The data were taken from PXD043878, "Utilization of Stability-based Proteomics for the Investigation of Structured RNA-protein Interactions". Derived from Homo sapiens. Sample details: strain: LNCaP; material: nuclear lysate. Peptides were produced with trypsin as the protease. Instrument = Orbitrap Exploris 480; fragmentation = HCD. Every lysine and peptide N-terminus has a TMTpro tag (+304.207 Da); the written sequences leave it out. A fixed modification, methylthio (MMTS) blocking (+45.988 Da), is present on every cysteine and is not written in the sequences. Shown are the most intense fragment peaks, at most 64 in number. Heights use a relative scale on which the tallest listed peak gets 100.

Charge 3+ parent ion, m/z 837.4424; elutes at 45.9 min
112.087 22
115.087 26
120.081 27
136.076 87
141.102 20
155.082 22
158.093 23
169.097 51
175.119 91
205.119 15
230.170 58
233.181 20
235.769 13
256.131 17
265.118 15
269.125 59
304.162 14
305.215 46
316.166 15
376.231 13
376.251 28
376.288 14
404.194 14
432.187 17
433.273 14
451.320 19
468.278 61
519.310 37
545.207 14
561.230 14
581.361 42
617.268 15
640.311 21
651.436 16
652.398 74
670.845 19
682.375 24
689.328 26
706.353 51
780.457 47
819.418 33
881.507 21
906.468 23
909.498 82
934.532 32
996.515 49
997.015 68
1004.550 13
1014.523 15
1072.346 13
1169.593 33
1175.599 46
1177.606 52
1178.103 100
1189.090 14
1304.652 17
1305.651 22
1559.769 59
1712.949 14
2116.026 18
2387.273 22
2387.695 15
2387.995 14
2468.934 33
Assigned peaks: y1 +R at 175.12, y2 +E at 304.16, y6 at 706.35, y8 +TV at 906.47, y12 at 1304.65, y15 +PAS at 1559.77, y18^2 +YIR at 996.52, b2 +VD at 519.31, b3 +Y at 682.38, y1-17 at 158.09, y6-17 at 689.33, b5-17 at 934.53, a1 at 376.29, internal-PAS at 256.13, internal-PAF at 316.17, immonium R-17 at 112.09, immonium F at 120.08, immonium Y at 136.08, tag ion at 305.22, y18^2+i at 997.02, y12+i at 1305.65
Possible identities: {"VDYIRPASPATETVPAFSER": "90%"}
Chemical formula: C106[13C]7H177N27[15N]2O35; Error: -3.3 ppm; Bonds covered: 8 of 19; From protein: Staphylococcal nuclease domain-containing protein 1 (SND1, Q7KZF4); Measured neutral mass: 2509.305 Da; Cleavage: one end was not made by the enzyme